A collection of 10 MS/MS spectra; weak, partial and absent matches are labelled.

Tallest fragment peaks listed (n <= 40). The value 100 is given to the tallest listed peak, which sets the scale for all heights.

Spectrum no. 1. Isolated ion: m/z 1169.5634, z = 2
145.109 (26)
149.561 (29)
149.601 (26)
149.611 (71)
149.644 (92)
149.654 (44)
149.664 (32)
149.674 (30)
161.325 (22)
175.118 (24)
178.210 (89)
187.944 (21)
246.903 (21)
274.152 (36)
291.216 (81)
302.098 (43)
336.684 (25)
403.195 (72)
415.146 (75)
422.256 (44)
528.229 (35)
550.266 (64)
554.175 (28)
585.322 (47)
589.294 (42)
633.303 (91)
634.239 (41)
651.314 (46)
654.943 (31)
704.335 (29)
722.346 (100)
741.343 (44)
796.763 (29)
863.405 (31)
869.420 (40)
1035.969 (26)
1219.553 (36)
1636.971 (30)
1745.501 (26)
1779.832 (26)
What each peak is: intact tag = 145.109; b1 = 274.152; y1 = 291.216; b2 = 403.195; y2 = 422.256; b3 = 550.266; y3 = 585.322; b4-H2O = 633.303; internal-PEEYD = 634.239; b4 = 651.314; b5-H2O = 704.335; b5 = 722.346; y5 = 863.405; b6 = 869.420
Putative peptide: [iTRAQ4plex]-EEFTAFLHPEEYDYMK[iTRAQ4plex] as its M+1 isotope
Conf.: fairly confident, 90%

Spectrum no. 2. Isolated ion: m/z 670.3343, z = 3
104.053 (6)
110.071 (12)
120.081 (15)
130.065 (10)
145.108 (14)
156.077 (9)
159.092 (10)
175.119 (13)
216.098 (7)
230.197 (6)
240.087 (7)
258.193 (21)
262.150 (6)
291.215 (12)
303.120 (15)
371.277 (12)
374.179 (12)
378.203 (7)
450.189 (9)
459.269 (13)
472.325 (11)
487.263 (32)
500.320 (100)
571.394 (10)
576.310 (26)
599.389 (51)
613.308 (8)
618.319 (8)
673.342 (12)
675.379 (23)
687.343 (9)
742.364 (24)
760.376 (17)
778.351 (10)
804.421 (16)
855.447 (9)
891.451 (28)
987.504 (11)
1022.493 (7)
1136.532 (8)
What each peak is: imm M = 104.053; intact tag = 145.108; imm W = 159.092; y1 = 175.119; internal-SQ = 216.098; y2 = 262.150; b2 = 374.179; a3 = 459.269; b3 = 487.263; y5 = 576.310; b4 = 673.342; y6 = 675.379; b5-H2O = 742.364; b5 = 760.376; y7 = 804.421; b6-H2O = 855.447; y8 = 891.451; b7 = 987.504; y9 = 1022.493; y10 = 1136.532
Putative peptide: [iTRAQ4plex]-N[Deamidated]NIWSINMSEVSQVSR
Conf.: tentative, 50%
Could also be: [iTRAQ4plex]-NN[Deamidated]IWSINMSEVSQVSR (tentative, 45%)
Too few site-determining ions to place the modification firmly.

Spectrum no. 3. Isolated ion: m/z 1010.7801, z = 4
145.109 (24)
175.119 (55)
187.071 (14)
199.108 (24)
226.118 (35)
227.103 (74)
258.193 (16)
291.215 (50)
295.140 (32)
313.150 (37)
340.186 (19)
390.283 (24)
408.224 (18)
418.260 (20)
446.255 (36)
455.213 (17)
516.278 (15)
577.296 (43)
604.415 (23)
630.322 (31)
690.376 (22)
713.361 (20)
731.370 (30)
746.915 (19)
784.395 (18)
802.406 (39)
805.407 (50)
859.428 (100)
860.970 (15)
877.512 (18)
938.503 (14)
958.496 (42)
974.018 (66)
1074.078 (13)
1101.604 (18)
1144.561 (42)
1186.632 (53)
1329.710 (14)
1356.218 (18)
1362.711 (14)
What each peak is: intact tag = 145.109; y1 = 175.119; internal-GE = 187.071; internal-PT = 199.108; internal-PQ = 226.118; internal-PE = 227.103; b1 = 258.193; internal-PQS-H2O = 295.140; internal-PQS = 313.150; internal-PEL = 340.186; internal-PEVE = 455.213; b3 = 516.278; b4 = 630.322; y12 2+ = 690.376; b5-H2O = 713.361; b5 = 731.370; y13 2+ = 746.915; b6-H2O = 784.395; b6 = 802.406; b7 = 859.428; y15 2+ = 860.970; y8 = 938.503; b8 = 958.496; y17 2+ = 974.018; y19 2+ = 1074.078; b10 = 1144.561; y21 2+ = 1186.632; y24 2+ = 1356.218; y12-NH3 = 1362.711
Putative peptide: [iTRAQ4plex]-LEENTAGVGEIAPELPQSIPEVEIPTSRPTSHLIDR as its M+1 isotope
Conf.: fairly confident, 90%

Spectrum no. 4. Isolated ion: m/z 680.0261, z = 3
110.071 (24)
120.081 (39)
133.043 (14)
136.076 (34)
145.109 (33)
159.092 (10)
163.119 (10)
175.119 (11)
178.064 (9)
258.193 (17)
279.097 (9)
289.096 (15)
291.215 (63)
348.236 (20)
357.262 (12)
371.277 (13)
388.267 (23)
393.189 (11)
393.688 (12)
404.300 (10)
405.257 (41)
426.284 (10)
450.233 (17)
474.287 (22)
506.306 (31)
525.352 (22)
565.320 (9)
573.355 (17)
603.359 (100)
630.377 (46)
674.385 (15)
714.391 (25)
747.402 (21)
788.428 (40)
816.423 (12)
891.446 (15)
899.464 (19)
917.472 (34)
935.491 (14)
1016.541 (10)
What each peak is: imm Y = 136.076; intact tag = 145.109; imm W = 159.092; y1 = 175.119; b1 = 258.193; b2 = 357.262; b3-H2O = 426.284; y8 2+ = 450.233; b4 = 630.377; y8 = 899.464
Putative peptide: [iTRAQ4plex]-LVSWYTLMEGQEPIAR as its M+1 isotope
Conf.: tentative, 45%

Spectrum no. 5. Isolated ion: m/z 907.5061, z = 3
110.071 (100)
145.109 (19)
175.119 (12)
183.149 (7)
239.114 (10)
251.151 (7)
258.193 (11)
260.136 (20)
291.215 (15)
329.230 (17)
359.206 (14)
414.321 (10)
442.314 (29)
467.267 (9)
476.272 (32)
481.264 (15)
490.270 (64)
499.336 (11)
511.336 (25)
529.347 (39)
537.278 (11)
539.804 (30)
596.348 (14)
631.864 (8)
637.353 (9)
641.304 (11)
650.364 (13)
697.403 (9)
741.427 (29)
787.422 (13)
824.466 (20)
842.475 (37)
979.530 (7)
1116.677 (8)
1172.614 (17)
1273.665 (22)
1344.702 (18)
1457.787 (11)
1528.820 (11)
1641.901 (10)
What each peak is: imm H = 110.071; intact tag = 145.109; y1 = 175.119; internal-TH = 239.114; internal-IH = 251.151; b1 = 258.193; y4-H2O 2+ = 260.136; b2 = 329.230; a3 = 414.321; b3 = 442.314; b8-H2O 2+ = 481.264; b8 2+ = 490.270; b4-H2O = 511.336; b4 = 529.347; y4 = 537.278; b9 2+ = 539.804; b10 2+ = 596.348; b11 2+ = 631.864; y5 = 650.364; b6 = 741.427; y6 = 787.422; b7-H2O = 824.466; b7 = 842.475; b8 = 979.530; y10 = 1172.614; y11 = 1273.665; y12 = 1344.702; y13 = 1457.787; y14 = 1528.820; y15 = 1641.901
Putative peptide: [iTRAQ4plex]-LALSPDTHVLALATGTNIHLFNTR as its M+1 isotope
Conf.: confident, 99%

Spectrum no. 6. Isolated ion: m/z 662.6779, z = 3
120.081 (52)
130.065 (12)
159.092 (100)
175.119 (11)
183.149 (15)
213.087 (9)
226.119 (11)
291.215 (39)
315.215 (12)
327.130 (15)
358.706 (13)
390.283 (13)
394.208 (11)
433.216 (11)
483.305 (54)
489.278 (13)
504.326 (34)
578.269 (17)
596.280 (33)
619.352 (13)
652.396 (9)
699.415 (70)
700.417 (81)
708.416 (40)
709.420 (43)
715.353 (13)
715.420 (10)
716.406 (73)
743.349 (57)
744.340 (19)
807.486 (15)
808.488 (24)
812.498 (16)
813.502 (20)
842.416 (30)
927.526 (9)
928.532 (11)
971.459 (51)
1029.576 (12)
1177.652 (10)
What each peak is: imm F = 120.081; imm W = 159.092; internal-PN[Deamidated] = 213.087; y1 = 291.215; internal-PN[Deamidated]N = 327.130; y5 2+ = 358.706; y2 = 390.283; b3 = 433.216; y3 = 504.326; b4-H2O = 578.269; b4 = 596.280; y4 = 619.352; a5 = 715.353; y5 = 716.406; b5 = 743.349; b6 = 842.416; b7 = 971.459
Putative peptide: [iTRAQ4plex]-NSSYFVEWIPN[Deamidated]NVK[iTRAQ4plex]
Conf.: confident, 98%

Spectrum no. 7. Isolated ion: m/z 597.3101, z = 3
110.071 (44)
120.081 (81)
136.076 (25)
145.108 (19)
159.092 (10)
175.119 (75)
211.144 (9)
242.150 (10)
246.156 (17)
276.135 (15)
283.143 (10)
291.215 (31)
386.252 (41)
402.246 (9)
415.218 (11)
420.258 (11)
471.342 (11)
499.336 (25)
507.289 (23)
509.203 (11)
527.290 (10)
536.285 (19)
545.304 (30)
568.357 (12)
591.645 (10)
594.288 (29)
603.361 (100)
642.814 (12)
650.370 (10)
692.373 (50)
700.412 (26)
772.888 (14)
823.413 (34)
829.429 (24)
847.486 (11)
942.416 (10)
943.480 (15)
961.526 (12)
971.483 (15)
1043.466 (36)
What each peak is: none made
Putative peptide: no peptide assigned

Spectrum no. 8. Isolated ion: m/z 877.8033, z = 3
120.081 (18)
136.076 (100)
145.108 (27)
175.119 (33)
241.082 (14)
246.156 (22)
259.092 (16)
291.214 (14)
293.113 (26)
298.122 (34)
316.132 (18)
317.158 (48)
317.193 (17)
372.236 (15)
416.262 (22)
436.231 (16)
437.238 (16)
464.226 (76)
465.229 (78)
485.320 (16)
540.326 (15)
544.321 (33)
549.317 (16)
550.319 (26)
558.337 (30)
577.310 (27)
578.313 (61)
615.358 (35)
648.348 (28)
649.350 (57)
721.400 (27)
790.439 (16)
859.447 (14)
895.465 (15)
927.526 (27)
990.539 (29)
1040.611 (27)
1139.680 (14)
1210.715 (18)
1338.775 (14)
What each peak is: imm Y = 136.076; intact tag = 145.108; y1 = 175.119; y6 = 790.439; b8-H2O = 990.539
Putative peptide: [iTRAQ4plex]-WAHLDIAGVMTNK[iTRAQ4plex]DEIPYLR as its M+1 isotope
Conf.: tentative, 60%
Could also be: [iTRAQ4plex]-K[iTRAQ4plex]PDNQSLGHRGRRPSGPEGAAR (doubtful, 10%)
More than one sequence is compatible with the scan.

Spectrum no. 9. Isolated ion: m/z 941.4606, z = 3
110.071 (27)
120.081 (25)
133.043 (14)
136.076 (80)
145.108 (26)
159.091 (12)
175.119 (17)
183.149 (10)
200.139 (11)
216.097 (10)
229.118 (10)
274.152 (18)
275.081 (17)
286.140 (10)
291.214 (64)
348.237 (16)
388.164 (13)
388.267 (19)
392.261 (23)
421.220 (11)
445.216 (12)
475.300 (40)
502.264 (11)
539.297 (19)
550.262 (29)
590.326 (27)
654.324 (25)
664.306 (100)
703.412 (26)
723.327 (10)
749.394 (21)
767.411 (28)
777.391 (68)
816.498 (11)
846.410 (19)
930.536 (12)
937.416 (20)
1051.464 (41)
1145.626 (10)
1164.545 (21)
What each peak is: imm F = 120.081; imm C(cam) = 133.043; imm Y = 136.076; intact tag = 145.108; internal-SQ = 216.097; internal-LD = 229.118; b1 = 274.152; internal-C[Carbamidomethyl]N = 275.081; internal-GLD = 286.140; y1 = 291.214; internal-NIC[Carbamidomethyl] = 388.164; y2 = 392.261; b2 = 421.220; y3-CH4SO = 475.300; y3 = 539.297; b3 = 550.262; y4-CH4SO = 590.326; y4 = 654.324; b4 = 664.306; y5-CH4SO = 703.412; y5-H2O = 749.394; y5 = 767.411; b5 = 777.391; y6-CH4SO = 816.498; y7-CH4SO = 930.536; b6 = 937.416; b7 = 1051.464; y9-CH4SO = 1145.626; b8 = 1164.545
Putative peptide: [iTRAQ4plex]-EFENIC[Carbamidomethyl]NLYGLDSQNIIDM[Oxidation]TK[iTRAQ4plex] as its M+1 isotope
Conf.: confident, 98%

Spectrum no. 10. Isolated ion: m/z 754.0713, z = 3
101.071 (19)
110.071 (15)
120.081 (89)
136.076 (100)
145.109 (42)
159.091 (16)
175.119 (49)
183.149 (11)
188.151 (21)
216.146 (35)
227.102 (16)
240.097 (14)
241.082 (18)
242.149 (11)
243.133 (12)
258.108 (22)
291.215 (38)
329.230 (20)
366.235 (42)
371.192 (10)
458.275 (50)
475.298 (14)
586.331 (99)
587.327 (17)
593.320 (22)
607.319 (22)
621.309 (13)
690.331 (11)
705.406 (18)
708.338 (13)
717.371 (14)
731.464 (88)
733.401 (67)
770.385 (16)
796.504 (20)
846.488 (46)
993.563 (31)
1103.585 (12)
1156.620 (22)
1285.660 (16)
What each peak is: imm Q = 101.071; imm F = 120.081; imm Y = 136.076; intact tag = 145.109; y1 = 175.119; a1 = 188.151; b1 = 216.146; internal-EQ-H2O = 240.097; internal-LQ = 242.149; internal-LE = 243.133; internal-EQ = 258.108; b2 = 329.230; y5 2+ = 366.235; internal-LEQ = 371.192; b3 = 458.275; b4 = 586.331; a5 = 705.406; y5 = 731.464; b5 = 733.401; b6 = 846.488; y7 = 993.563; b8 = 1103.585; y8 = 1156.620; y9 = 1285.660
Putative peptide: [iTRAQ4plex]-ALEQFLQEYFDGNLK[iTRAQ4plex]R as its M+1 isotope
Conf.: confident, 99%

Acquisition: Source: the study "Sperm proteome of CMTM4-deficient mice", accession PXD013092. This one is from Mus musculus. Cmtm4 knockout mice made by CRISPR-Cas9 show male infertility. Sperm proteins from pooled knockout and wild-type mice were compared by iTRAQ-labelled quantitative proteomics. Recorded for this sample: material: sperm; itraq mix: Cmtm4 knockout and wild type. The digesting enzyme was trypsin. The measurements were made on Q Exactive.